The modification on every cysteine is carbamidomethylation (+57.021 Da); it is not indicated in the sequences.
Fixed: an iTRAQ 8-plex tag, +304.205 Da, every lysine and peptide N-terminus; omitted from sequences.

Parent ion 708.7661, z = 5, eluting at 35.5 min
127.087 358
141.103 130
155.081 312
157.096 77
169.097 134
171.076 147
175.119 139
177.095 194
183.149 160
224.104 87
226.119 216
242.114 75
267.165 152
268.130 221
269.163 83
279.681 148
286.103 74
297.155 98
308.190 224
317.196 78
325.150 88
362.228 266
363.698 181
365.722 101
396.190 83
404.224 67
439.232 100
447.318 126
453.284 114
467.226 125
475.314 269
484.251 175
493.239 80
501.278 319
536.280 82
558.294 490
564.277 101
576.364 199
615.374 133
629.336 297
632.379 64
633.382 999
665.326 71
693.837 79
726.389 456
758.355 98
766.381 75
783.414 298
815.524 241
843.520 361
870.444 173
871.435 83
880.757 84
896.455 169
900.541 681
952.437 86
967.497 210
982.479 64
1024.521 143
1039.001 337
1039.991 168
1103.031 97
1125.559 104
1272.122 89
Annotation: -
Rank 1: not identified
Measured neutral mass: 3538.794 Da

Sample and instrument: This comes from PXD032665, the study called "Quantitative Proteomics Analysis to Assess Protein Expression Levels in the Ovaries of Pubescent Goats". Species sampled: Capra hircus. Protease for the digest: trypsin. Analysis was carried out on Q Exactive HF.